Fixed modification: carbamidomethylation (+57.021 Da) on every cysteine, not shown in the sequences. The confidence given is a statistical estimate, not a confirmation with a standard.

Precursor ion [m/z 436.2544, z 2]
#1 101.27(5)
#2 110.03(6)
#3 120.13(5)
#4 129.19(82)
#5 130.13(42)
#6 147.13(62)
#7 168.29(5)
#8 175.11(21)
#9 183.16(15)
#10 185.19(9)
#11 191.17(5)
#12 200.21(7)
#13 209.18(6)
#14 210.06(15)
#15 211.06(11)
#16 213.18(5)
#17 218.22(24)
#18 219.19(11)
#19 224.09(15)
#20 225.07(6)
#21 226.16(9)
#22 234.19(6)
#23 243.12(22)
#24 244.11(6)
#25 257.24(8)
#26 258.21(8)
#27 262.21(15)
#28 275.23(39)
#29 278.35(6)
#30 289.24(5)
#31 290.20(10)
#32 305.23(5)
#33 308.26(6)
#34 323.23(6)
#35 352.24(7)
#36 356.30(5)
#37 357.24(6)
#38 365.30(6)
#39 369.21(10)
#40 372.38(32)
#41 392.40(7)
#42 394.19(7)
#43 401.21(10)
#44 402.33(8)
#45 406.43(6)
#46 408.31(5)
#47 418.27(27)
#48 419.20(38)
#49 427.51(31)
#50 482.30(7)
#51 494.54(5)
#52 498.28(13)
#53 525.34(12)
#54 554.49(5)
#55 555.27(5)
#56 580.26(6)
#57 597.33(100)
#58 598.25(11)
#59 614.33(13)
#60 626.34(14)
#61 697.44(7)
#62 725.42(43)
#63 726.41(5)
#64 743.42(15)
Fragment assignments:
147.13	y1 +K
275.23	y2 +K
183.16	b1 +[Delta:H(2)C(2)]-R
369.21	b3 +GE
482.30	b4 +I
597.33	b5 +D
725.42	b6 +K
129.19	y1-H2O
257.24	y2-H2O
614.33	y5-H2O
352.24	b3-NH3
580.26	b5-NH3
697.44	a6
427.51	p-H2O++
598.25	b5 M+1
726.41	b6 M+1
Proposed peptide: [Delta:H(2)C(2)]-RGEIDKK
Estimated confidence: medium, 80%
Alternatives: something else [very low, 20%]

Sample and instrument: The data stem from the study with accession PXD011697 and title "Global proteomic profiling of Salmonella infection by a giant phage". Sample source (organism): Salmonella phage SPN3US. Conditions of this sample: material: cells; medium: M9CA medium with glucose. The digestion used trypsin. Source instrument: Orbitrap Fusion Lumos. Fragment m/z values are accurate only to about 0.5.